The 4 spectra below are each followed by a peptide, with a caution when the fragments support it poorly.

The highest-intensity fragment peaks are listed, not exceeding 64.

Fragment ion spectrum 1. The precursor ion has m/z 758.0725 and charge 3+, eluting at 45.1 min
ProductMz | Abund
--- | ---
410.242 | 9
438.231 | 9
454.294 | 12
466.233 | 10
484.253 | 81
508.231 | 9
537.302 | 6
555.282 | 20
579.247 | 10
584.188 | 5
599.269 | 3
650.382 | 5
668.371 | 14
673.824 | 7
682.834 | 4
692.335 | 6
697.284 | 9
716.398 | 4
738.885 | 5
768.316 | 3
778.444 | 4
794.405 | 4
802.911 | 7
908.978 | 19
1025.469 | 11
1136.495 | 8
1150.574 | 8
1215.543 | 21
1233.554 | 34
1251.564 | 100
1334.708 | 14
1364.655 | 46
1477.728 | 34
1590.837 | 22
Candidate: GALNVGAVLILPEGFELAPPDR plus an aluminium ion in place of three protons (+23.958 Da), site not determined
Certainty: tentative, 40%
Neutral mass: 2271.196 Da
Peaks accounted for:
438.231 → b5-NH3
466.233 → y4-H2O
484.253 → y4
555.282 → y5
668.371 → y6
673.824 → y12-H2O²⁺
682.834 → y12²⁺
697.284 → int(PEGFE[+23.9581]L)
778.444 → b9-NH3
1025.469 → y9
1136.495 → y10-H2O
1233.554 → y11-H2O
1251.564 → y11
1364.655 → y12
1477.728 → y13
1590.837 → y14

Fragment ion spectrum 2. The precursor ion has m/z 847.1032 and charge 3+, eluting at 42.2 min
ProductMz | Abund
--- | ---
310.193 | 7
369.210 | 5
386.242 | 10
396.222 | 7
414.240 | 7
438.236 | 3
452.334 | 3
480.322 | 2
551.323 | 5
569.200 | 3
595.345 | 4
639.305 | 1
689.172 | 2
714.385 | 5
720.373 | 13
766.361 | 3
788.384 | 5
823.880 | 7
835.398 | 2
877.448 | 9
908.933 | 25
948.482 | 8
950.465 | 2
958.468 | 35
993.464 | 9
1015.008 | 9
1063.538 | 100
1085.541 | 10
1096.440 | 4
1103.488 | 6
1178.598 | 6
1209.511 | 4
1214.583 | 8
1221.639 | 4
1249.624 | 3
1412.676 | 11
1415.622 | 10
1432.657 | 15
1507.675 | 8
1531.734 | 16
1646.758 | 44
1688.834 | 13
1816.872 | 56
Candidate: GGSLVPLVGIDVW[+31.9898]EHAYYLQYK
Certainty: good, 90%
PTMs: dioxidation on W13
Mass error: +3.3 ppm
Intensity explained: 78%
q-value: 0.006
Neutral mass: 2538.288 Da
Peaks accounted for:
386.242 → a5
396.222 → b5-H2O
414.240 → b5
438.236 → y3
480.322 → int(PLVGI)
551.323 → y4
595.345 → int(PLVGID)
714.385 → y5
766.361 → y11²⁺
823.880 → y12²⁺
877.448 → y6
908.933 → y14²⁺
948.482 → y7
958.468 → y15²⁺
1015.008 → y16²⁺
1063.538 → y17²⁺
1085.541 → y8
1214.583 → y9
1415.622 → y10-NH3
1432.657 → y10
1531.734 → y11
1646.758 → y12
1816.872 → y14

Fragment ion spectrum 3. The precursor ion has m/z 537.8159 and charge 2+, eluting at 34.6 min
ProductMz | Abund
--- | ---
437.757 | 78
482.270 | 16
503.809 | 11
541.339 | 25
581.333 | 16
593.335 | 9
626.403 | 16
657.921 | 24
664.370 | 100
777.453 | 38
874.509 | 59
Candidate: TVPIAAEVFK
Certainty: good, 90%
PTMs: none
Mass error: +4.8 ppm
Intensity explained: 76%
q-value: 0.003
Neutral mass: 1073.617 Da
Peaks accounted for:
437.757 → y8²⁺
581.333 → int(PIAAEV)
593.335 → y5
664.370 → y6
777.453 → y7
874.509 → y8

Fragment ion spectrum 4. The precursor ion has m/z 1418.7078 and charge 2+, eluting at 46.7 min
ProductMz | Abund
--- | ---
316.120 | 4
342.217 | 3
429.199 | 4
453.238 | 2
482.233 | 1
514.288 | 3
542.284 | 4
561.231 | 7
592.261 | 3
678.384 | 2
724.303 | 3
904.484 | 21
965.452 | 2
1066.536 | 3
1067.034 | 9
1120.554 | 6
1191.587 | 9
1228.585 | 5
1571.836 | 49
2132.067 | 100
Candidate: AEDLLYPGGSFDPLGLATDPEAFAELK
Certainty: good, 90%
PTMs: none
Mass error: +5.5 ppm
Intensity explained: 89%
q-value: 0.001
Neutral mass: 2835.401 Da
Peaks accounted for:
316.120 → b3
429.199 → b4
514.288 → a5
542.284 → b5
561.231 → int(PGGSFD)
678.384 → y6
904.484 → y8
1066.536 → y21²⁺
1120.554 → y10
1191.587 → y11
1571.836 → y15
2132.067 → y21

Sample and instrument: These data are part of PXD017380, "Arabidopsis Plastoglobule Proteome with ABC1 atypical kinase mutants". This one is from Arabidopsis thaliana. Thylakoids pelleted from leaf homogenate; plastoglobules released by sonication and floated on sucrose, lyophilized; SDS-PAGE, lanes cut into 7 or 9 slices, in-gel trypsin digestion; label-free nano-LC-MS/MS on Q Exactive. Protease for the digest: trypsin. The peptides were measured on Q Exactive.